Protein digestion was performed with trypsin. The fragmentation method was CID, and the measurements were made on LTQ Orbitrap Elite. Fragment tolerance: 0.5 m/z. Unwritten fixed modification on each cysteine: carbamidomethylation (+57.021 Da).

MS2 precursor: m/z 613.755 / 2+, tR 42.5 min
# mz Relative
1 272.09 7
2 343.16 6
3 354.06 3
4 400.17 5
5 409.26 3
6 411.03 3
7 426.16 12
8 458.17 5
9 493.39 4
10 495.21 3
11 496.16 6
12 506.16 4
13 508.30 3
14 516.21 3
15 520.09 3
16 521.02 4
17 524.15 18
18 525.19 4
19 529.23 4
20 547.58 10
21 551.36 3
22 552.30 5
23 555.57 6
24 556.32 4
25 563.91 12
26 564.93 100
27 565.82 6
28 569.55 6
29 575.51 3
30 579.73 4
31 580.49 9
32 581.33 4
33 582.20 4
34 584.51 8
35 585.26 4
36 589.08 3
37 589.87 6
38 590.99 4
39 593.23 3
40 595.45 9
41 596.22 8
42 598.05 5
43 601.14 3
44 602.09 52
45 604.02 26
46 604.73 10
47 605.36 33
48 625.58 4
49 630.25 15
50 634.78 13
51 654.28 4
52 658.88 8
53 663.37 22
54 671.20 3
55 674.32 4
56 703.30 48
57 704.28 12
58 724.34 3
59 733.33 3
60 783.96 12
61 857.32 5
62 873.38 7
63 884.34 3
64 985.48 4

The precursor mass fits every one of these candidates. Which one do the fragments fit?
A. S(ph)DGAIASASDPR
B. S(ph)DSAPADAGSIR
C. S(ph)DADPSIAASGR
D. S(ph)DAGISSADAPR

Chosen: D (S(ph)DAGISSADAPR). Matched b and y ions stand at 5 for A, 2 for B, 3 for C and 10 for D.

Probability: 99%
Peak identities: 272.09 y2 | 343.16 y3 | 354.06 b3 | 411.03 b4 | 426.16 b5-H3PO4 | 458.17 y4 | 496.16 a5 | 506.16 b5-H2O | 524.15 b5 | 525.19 b5 isotope | 529.23 y5 | 564.93 parent-H3PO4^2+ | 593.23 b6-H2O | 604.73 parent-H2O^2+ | 671.20 b8-H3PO4 | 703.30 y7 | 704.28 y7 isotope | 857.32 b10-H3PO4 | 873.38 y9 | 884.34 b9